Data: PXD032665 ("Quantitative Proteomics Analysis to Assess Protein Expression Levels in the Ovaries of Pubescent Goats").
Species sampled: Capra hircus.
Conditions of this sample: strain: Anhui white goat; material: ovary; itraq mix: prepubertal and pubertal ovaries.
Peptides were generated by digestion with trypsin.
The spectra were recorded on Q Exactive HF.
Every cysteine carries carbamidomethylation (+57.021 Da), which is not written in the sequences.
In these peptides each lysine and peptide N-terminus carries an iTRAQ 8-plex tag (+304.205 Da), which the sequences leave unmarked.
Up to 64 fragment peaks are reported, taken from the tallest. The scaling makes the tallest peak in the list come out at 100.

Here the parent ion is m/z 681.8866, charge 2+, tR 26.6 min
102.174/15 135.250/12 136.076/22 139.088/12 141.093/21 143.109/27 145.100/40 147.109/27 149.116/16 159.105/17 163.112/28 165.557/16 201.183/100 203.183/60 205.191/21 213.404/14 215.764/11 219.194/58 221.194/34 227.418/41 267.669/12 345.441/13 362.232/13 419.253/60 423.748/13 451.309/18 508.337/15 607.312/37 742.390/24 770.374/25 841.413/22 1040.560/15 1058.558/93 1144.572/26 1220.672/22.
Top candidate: NMGYAAK (high, 98%)
PTMs: only the fixed ones
Elemental formula: C46[13C]14H99N15[15N]2O16S
Precursor mass error: -0.0 ppm
Matched intensity: 18%
Taxon: Capra hircus
Order taken from the database: M2-G3
Explained peaks: 136.076 -> imm(Y) | 419.253 -> b_1 | 451.309 -> y_1 | 607.312 -> b_3 | 770.374 -> b_4 | 841.413 -> b_5